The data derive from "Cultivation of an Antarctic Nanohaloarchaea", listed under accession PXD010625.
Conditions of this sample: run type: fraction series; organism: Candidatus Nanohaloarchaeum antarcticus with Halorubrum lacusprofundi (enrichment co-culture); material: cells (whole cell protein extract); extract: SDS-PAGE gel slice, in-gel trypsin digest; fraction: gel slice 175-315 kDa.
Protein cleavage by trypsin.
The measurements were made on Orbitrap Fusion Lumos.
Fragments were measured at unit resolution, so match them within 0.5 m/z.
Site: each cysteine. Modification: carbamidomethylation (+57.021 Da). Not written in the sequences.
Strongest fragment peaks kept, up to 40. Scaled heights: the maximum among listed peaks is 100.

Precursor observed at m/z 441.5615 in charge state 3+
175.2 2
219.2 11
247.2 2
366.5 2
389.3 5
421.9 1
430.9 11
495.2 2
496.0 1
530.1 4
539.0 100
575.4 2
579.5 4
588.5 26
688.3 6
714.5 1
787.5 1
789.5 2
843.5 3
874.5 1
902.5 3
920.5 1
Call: FVSEERADTLR
Reliability: 99%
Elemental formula: C56H91N17O20; Mass error: +0.0 ppm; Intensity explained: 89%; Backbone bonds with an ion: 6 of 10; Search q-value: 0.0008; Precursor neutral mass: 1321.663 Da; Order not fixed by the main ion series: S3-E4, E5-R6, A7-D8, T9-L10
Peak annotations:
- 175.2: y1
- 219.2: a2
- 247.2: b2
- 389.3: y3
- 430.9: y7++
- 530.1: y9-H2O++
- 539.0: y9++
- 575.4: y5
- 579.5: y10-H2O++
- 588.5: y10++
- 843.5: y7-NH3